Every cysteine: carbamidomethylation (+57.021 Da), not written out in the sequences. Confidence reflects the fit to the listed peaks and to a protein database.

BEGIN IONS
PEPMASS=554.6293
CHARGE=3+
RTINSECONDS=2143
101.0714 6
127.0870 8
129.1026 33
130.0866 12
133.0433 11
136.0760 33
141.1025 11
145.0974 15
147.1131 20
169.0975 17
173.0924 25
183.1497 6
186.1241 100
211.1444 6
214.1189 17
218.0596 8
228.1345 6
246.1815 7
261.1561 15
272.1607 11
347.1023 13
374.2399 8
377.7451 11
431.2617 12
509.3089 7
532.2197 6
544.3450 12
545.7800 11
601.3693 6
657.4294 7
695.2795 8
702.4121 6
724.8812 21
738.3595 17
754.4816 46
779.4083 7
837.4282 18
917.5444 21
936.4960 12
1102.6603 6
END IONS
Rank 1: NVCGEGKYPLINAVK (confidence 99%)
Mods: only the fixed ones | Precursor error: +3.2 ppm | Intensity explained: 67% | Backbone bonds with an ion: 9 of 14 | Neutral mass: 1660.866 Da | Stretches of unproven order: N1-V2, C3-E5, G6-K7, N12-A13
Peak annotations: 129.1026 y1-H2O; 130.0866 y1-NH3; 133.0433 Imm-C(cam); 136.0760 Imm-Y; 147.1131 y1; 183.1497 internal-PL-CO; 186.1241 a2; 211.1444 internal-PL; 214.1189 b2; 218.0596 internal-CG; 228.1345 internal-IN; 246.1815 y2; 347.1023 internal-CGE; 377.7451 y7²⁺; 431.2617 y4; 509.3089 internal-PLINA; 544.3450 y5; 657.4294 y6; 724.8812 y13²⁺; 754.4816 y7; 917.5444 y8; 1102.6603 y10

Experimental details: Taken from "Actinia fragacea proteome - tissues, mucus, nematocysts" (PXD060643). The sample derives from Actinia fragacea. Recorded for this sample: extract: SDT buffer protein extract, trypsin digest. Digestion: trypsin. Spectra from Q Exactive HF, fragmentation method HCD.